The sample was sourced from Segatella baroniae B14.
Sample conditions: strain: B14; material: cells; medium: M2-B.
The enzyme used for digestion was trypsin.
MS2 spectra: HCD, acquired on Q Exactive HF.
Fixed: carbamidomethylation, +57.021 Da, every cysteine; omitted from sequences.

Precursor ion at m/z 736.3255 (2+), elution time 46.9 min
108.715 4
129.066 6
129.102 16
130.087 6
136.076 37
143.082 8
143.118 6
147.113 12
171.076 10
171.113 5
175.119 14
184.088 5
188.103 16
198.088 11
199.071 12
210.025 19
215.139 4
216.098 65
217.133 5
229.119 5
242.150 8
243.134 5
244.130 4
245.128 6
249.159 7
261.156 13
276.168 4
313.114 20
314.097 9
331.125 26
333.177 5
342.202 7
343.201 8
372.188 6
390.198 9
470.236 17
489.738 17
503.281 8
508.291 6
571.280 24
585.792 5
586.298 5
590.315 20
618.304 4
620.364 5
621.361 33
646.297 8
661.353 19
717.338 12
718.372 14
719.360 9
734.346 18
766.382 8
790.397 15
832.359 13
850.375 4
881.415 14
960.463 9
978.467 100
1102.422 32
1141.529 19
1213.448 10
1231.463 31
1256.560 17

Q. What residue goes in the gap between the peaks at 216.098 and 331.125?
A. The match is aspartate (D): gap 115.027, residue mass 115.027.

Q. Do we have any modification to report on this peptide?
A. No.

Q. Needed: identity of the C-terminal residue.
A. The residue is lysine (K).

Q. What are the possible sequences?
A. {"NTDYPFYTHADK": 0.99}

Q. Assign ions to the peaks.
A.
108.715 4 ?
129.066 6 ?
129.102 16 y(1)-H2O
130.087 6 y(1)-NH3
136.076 37 imm(Y)
143.082 8 ?
143.118 6 ?
147.113 12 y(1)
171.076 10 ?
171.113 5 ?
175.119 14 ?
184.088 5 ?
188.103 16 a(2)
198.088 11 b(2)-H2O
199.071 12 b(2)-NH3
210.025 19 ?
215.139 4 ?
216.098 65 b(2)
217.133 5 internal-PF-CO
229.119 5 ?
242.150 8 ?
243.134 5 ?
244.130 4 y(2)-H2O
245.128 6 internal-PF
249.159 7 ?
261.156 13 ?
276.168 4 ?
313.114 20 b(3)-H2O
314.097 9 b(3)-NH3
331.125 26 b(3)
333.177 5 y(3)
342.202 7 ?
343.201 8 ?
372.188 6 ?
390.198 9 ?
470.236 17 y(4)
489.738 17 y(8) 2+
503.281 8 ?
508.291 6 ?
571.280 24 y(5)
585.792 5 ?
586.298 5 ?
590.315 20 ?
618.304 4 ?
620.364 5 ?
621.361 33 ?
646.297 8 internal-PFYTH
661.353 19 ?
717.338 12 internal-PFYTHA
718.372 14 ?
719.360 9 ?
734.346 18 y(6)
766.382 8 ?
790.397 15 ?
832.359 13 ?
850.375 4 ?
881.415 14 y(7)
960.463 9 y(8)-H2O
978.467 100 y(8)
1102.422 32 ?
1141.529 19 y(9)
1213.448 10 ?
1231.463 31 ?
1256.560 17 y(10)

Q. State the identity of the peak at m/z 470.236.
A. The ion observed at m/z 470.236 is y(4). It represents the last 4 residues (HADK), charge 1+.

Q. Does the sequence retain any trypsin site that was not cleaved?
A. It has none.

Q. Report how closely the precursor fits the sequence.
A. Expected m/z 736.3281; deviation -3.5 ppm.

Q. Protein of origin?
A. Six-hairpin glycosidase (PBR_1230, D8DV30), residues 66 to 77.